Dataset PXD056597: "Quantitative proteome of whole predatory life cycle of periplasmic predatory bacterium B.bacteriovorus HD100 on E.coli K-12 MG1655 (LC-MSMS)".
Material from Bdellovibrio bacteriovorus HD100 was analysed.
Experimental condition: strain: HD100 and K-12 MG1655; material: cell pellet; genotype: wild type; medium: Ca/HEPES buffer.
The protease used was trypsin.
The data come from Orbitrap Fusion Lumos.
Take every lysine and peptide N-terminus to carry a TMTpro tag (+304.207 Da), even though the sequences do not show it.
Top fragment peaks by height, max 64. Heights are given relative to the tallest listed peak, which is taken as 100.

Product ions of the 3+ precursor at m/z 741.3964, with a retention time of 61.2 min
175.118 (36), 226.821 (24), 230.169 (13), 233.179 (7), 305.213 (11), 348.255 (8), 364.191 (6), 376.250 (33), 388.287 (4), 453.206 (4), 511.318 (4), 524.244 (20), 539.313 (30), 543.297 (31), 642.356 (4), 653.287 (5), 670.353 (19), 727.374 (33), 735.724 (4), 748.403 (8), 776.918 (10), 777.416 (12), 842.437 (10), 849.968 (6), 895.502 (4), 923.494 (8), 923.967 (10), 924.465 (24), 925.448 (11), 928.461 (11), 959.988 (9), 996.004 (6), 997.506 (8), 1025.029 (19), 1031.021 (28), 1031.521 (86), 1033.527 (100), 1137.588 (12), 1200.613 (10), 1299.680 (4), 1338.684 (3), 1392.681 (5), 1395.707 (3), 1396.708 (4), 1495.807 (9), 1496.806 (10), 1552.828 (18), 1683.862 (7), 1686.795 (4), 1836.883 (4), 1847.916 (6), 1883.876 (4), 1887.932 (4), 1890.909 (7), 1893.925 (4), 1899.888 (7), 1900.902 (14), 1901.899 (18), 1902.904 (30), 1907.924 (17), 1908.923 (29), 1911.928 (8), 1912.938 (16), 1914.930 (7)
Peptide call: AYMGPVVDKEAYDR, 0.99
Theoretical neutral mass: 2221.1698 Da
Precursor mass error: -1.1 ppm
Backbone bonds with an ion: 11 of 13
From protein: L-glutamate gamma-semialdehyde dehydrogenase (putA, Q6MNK1)
Position in protein: 815-828
Taxon: Bdellovibrio bacteriovorus
Precursor neutral mass: 2221.167 Da
Stretches of unproven order: P5-V6, Y12-D13
Explained peaks:
mz,ion
175.118,y(1)
453.206,y(3)
524.244,y(4)
653.287,y(5)
543.297,y(6) 2+
1200.613,y(7)
1299.680,y(8)
1495.807,y(10)
748.403,y(10) 2+
1552.828,y(11)
776.918,y(11) 2+
1683.862,y(12)
842.437,y(12) 2+
923.967,y(13) 2+
376.250,b(1)
539.313,b(2)
670.353,b(3)
727.374,b(4)
923.494,b(6)
1137.588,b(8)
849.968,b(10) 2+
348.255,a(1)
511.318,a(2)
642.356,a(3)
895.502,a(6)
735.724,prec-NH3 3+
305.213,whole tag
777.416,y(11) 2+ isotope
1496.806,y(10) isotope